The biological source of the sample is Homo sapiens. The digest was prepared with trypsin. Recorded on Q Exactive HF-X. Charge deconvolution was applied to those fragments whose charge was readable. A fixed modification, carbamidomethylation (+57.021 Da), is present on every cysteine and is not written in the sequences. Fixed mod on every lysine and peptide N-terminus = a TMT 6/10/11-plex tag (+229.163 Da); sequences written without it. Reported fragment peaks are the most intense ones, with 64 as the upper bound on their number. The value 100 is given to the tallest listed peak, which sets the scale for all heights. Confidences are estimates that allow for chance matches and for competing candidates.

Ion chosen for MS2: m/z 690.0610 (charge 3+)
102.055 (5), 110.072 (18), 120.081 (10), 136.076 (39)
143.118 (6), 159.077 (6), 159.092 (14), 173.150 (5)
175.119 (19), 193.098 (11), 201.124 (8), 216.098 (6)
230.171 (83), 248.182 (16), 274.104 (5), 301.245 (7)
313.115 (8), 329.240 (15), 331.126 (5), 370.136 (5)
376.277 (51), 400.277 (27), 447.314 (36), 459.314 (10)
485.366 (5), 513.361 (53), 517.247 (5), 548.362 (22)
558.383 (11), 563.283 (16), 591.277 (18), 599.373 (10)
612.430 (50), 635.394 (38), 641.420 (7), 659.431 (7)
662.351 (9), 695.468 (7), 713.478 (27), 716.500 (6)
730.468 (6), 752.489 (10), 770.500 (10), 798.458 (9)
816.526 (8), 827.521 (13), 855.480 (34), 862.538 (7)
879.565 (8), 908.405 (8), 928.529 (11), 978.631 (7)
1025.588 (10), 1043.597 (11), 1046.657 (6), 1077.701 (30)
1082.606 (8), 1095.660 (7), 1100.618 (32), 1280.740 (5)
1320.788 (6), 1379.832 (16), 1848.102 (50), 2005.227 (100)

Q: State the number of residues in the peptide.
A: Length: 17 residues.

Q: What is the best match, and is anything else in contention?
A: VAIVTGGTDGIGYSTAK (confidence 99%)

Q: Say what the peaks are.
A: 376.277 (y1) | 447.314 (y2) | 548.362 (y3) | 635.394 (y4) | 798.458 (y5) | 855.480 (y6) | 1025.588 (y8) | 329.240 (b1) | 400.277 (b2) | 513.361 (b3) | 612.430 (b4) | 713.478 (b5) | 770.500 (b6) | 827.521 (b7) | 1043.597 (b9) | 1100.618 (b10) | 695.468 (b5-H2O) | 752.489 (b6-H2O) | 1082.606 (b10-H2O) | 301.245 (a1) | 485.366 (a3) | 159.077 (int TG) | 201.124 (int VT) | 216.098 (int TGG) | 274.104 (int GTD) | 331.126 (int GGTD) | 136.076 (imm. Y) | 230.171 (intact tag)